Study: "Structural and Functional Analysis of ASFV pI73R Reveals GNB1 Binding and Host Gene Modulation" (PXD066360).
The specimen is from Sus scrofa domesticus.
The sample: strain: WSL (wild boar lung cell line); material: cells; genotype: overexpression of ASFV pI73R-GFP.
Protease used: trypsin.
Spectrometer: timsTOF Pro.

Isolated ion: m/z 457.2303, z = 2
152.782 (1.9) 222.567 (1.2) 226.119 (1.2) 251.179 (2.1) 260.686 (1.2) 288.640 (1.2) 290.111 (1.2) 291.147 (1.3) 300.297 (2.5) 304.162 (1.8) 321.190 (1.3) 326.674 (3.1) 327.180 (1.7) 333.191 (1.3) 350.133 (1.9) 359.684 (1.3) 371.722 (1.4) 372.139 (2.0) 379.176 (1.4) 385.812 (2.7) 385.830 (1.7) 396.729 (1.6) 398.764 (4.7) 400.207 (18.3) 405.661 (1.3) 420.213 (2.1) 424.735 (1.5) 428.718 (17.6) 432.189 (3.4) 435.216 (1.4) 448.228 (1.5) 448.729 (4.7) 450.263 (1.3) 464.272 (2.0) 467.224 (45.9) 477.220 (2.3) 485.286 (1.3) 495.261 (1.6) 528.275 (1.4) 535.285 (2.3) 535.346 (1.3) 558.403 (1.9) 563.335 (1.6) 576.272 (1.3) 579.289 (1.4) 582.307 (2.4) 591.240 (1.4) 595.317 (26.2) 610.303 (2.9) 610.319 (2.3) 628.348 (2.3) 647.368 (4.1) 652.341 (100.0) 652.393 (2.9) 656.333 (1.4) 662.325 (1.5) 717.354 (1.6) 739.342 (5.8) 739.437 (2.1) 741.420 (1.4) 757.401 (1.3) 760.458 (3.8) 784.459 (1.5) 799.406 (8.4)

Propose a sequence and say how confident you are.
GGFGKYER [0.99]

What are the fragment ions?
304.162 y2 | 326.674 y5^2 | 333.191 int FGK | 400.207 y6^2 | 420.213 y7-17^2 | 428.718 y7^2 | 448.228 precursor-18^2 | 467.224 y3 | 582.307 a6 | 595.317 y4 | 610.303 b6 | 652.341 y5 | 739.342 b7 | 799.406 y6

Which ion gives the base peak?
Identity of m/z 652.341: y5 - the last 5 residues (GKYER), charge 1+.

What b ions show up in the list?
b6 and b7.

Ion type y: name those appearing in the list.
y2, y3, y4, y5, y6 and y7.